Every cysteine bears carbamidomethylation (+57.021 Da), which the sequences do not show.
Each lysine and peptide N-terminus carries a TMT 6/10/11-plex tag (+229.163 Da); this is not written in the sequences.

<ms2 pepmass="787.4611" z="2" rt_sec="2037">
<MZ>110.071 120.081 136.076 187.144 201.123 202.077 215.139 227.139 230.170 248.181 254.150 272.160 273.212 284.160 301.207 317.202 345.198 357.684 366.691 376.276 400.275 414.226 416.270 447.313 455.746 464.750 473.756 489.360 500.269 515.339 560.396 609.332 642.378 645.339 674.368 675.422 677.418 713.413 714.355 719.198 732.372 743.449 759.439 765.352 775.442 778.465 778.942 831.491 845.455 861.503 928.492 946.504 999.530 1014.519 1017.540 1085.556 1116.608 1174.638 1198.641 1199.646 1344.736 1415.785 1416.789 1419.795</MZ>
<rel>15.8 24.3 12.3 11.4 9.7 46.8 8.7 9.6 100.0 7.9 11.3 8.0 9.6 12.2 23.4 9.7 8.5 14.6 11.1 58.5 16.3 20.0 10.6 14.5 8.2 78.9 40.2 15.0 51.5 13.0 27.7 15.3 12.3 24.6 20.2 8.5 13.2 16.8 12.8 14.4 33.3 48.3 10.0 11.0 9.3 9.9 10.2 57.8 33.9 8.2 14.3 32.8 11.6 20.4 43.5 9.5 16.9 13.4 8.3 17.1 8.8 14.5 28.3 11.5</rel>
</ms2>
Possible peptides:
* AVNGAAWDALK (0.99)
Formula: C66[13C]8H118N16[15N]2O19; Monoisotopic mass: 1572.9030 Da; Mass error: +3.0 ppm; Share of listed intensity explained: 27%; Specificity: one end was not made by the enzyme
Matched peaks:
m/z 230.170: intact tag
m/z 273.212: a1
m/z 301.207: b1
m/z 376.276: y1
m/z 400.275: b2
m/z 489.360: y2
m/z 560.396: y3
m/z 642.378: b5
m/z 675.422: y4
m/z 713.413: b6
m/z 778.942: parent-NH3²⁺
m/z 861.503: y5
m/z 1014.519: b8
m/z 1085.556: b9
m/z 1174.638: y9
m/z 1198.641: b10

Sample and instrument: The sample is from Chryseobacterium sp. P567. The sample: strain: WX1; material: cells; time: 24 h; medium: doxycycline degradation medium. The protease here was trypsin. Data were collected with HCD fragmentation on Orbitrap Exploris 480.